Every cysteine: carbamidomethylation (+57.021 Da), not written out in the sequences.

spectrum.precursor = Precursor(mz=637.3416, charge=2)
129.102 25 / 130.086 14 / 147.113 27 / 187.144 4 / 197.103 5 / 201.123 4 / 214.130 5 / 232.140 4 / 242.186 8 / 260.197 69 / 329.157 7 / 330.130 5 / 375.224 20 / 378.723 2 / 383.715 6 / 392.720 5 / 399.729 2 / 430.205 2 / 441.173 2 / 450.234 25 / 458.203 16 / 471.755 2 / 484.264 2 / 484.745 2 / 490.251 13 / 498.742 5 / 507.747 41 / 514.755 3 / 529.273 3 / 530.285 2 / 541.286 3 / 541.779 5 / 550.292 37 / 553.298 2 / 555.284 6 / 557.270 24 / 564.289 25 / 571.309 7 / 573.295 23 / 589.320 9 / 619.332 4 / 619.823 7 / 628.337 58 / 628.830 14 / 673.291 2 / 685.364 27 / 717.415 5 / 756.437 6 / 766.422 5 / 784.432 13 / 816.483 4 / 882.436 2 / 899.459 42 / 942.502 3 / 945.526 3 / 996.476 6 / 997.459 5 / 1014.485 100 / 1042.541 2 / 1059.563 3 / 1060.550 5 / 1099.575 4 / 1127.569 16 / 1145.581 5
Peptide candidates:
1. GRDEVKVDDLK (99%)
PTMs: none; Chemical formula: C53H92N16O20; Calculated monoisotopic mass: 1272.6674 Da; Bond coverage: 9 of 10; Measured neutral mass: 1272.669 Da; Order not fixed by the main ion series: G1-R2
Identified fragments: y1-H2O at 129.102, y1-NH3 at 130.086, y1 at 147.113, b2-NH3 at 197.103, b2 at 214.130, y2-H2O at 242.186, y2 at 260.197, b3 at 329.157, int VDD at 330.130, y3 at 375.224, b7-H2O^2 at 383.715, b7^2 at 392.720, a4 at 430.205, b4-NH3 at 441.173, b8^2 at 450.234, b4 at 458.203, y4 at 490.251, b9-H2O^2 at 498.742, b9^2 at 507.747, a5 at 529.273, b10-H2O^2 at 555.284, b5 at 557.270, b10^2 at 564.289, y5-H2O at 571.309, y5 at 589.320, parent-H2O^2 at 628.337, parent-NH3^2 at 628.830, b6 at 685.364, y6 at 717.415, a7 at 756.437, b7-H2O at 766.422, b7 at 784.432, y7 at 816.483, b8-NH3 at 882.436, b8 at 899.459, y8 at 945.526, b9-H2O at 996.476, b9-NH3 at 997.459, b9 at 1014.485, y9-H2O at 1042.541, y9 at 1060.550, a10 at 1099.575, b10 at 1127.569

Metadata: Source species: Lathyrus oleraceus. Sample details: material: chloroplast membrane fraction; extract: sucrose gradient membrane fraction, in-gel tryptic digest. Digestion of the proteins employed trypsin. Analysis was carried out on Orbitrap Eclipse.